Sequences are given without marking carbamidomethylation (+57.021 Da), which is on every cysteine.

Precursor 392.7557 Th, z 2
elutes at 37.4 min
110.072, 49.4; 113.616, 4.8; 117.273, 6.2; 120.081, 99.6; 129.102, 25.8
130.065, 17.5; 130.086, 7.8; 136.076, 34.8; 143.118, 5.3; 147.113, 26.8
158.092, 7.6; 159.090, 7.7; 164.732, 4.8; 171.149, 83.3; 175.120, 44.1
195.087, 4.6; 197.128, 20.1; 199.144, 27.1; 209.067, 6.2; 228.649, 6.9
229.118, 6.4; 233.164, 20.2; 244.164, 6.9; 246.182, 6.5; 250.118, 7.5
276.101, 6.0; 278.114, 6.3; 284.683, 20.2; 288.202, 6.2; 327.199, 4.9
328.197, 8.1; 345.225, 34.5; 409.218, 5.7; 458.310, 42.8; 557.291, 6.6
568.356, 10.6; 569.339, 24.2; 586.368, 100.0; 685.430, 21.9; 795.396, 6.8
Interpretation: VVQIGIR (99%)
Modifications: none | Theoretical neutral mass: 783.4967 Da | Precursor mass error: +0.2 ppm | Cleavages seen: 6 of 6 | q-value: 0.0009 | Protein match: Guanidino acid hydrolase, mitochondrial (AGMAT, Q9BSE5) | Species: Homo sapiens | Order not fixed by the main ion series: none
Fragment assignments:
158.092 y1-NH3+
171.149 a2+
175.120 y1+
199.144 b2+
288.202 y2+
327.199 b3+
328.197 y3-NH3+
345.225 y3+
458.310 y4+
569.339 y5-NH3+
586.368 y5+
685.430 y6+

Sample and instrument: Taxon: Homo sapiens. Conditions of this sample: run type: fraction series; material: kidney cortex biopsy, pooled; fraction: gel slice 16. Protein digestion was performed with trypsin. Tandem mass spectra were obtained on Q Exactive HF.